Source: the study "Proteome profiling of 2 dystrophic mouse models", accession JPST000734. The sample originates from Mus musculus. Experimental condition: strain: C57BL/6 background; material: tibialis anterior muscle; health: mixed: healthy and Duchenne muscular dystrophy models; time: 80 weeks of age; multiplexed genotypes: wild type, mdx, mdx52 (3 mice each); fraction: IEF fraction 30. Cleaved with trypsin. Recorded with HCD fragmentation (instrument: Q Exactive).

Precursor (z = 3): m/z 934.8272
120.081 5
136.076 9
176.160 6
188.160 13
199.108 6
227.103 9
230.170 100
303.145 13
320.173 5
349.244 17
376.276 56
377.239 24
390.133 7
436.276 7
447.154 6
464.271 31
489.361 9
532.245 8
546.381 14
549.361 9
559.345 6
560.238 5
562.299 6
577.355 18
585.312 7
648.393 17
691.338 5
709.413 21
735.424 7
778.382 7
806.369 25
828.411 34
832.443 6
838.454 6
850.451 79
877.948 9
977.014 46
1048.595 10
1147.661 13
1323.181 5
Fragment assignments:
ion	m/z
y1	376.276
y2	489.361
y3	546.381
y4	709.413
y5	838.454
y7	1048.595
y8	1147.661
y14^2+	977.014
b1	377.239
b2	464.271
b3	577.355
b4	648.393
b5	735.424
b6	850.451
b8^2+	585.312
b12^2+	828.411
b13^2+	877.948
b3-H2O	559.345
b6-H2O	832.443
a1	349.244
a2	436.276
a3	549.361
int. PE-CO	199.108
int. PE	227.103
int. YR	320.173
int. PEM[+31.9898]	390.133
int. PEM[+31.9898]G	447.154
int. PEM[+31.9898]GI	560.238
int. YRLE	562.299
imm. F	120.081
imm. Y	136.076
cleaved tag	230.170
Ranked matches:
1) [+229.1629]-FSIASDYRLEEDVLPEM[+31.9898]GIK[+229.1629]: fairly high, 90%
Formula: C119[13C]8H202N26[15N]2O40S; Theoretical neutral mass: 2801.4563 Da; Share of listed intensity explained: 88%; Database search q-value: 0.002; Protein: Serine (or cysteine) peptidase inhibitor, clade A, member 3K (Serpina3k, A0A0R4J0I1); Neutral mass: 2801.460 Da